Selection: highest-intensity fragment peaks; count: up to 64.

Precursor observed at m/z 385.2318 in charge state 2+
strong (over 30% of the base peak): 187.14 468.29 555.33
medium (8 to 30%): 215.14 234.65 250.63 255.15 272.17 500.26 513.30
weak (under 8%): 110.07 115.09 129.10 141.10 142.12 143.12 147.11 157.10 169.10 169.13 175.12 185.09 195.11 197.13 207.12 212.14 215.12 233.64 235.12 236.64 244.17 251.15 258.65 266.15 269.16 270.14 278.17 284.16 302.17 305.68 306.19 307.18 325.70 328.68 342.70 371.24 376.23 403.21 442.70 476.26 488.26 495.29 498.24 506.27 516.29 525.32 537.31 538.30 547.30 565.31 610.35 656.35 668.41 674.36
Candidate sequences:
1. TLSPVPR - 0.99
Elemental formula: C34H60N10O10; Calculated monoisotopic mass: 768.4494 Da; Precursor error: -0.4 ppm; From protein: Transcription factor Gibbin (AHDC1, Q5TGY3); Protein's organism: Homo sapiens; Measured neutral mass: 768.449 Da; Order not fixed by the main ion series: none
Explained peaks: SP-CO internal (157.10), y1 (175.12), SP internal (185.09), a2 (187.14), b2-H2O (197.13), b2 (215.14), y4^2 (234.65), y2-NH3 (255.15), y5-H2O^2 (269.16), y2 (272.17), y5^2 (278.17), b3-H2O (284.16), b3 (302.17), y6-H2O^2 (325.70), y3 (371.24), precursor-H2O^2 (376.23), y4 (468.29), y5-H2O (537.31), y5-NH3 (538.30), y5 (555.33), y6 (668.41)

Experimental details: The analysed material came from Homo sapiens. Peptides were fragmented with HCD.